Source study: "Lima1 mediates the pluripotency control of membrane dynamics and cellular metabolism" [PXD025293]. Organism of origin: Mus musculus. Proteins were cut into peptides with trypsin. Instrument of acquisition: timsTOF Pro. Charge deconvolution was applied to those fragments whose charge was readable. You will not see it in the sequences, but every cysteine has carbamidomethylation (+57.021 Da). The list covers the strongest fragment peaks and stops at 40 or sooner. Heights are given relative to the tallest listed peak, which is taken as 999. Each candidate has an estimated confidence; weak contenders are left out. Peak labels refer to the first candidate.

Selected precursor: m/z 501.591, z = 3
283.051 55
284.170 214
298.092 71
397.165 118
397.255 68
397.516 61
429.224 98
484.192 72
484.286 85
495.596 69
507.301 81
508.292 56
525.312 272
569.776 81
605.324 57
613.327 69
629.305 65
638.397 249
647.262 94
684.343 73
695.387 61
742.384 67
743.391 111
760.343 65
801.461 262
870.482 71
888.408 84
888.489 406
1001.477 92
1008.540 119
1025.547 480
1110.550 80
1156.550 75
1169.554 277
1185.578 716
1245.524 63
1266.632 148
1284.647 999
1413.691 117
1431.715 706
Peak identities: y2 +HK (284.170), y3 +I (397.255), y4 +Q (525.312), y5 +L (638.397), y8 +YSH (1025.547), y9 +C (1185.578), y10 +V (1284.647), y11 +F (1431.715), y4-H2O (507.301), y10-H2O (1266.632), y11-H2O (1413.691)
Ranked matches:
1) AFVCYSHLQIHK, probability 99%
Formula: C69H103N19O17S
Theoretical neutral mass: 1501.7500 Da
Backbone bonds with an ion: 8 of 11
Species: Mus musculus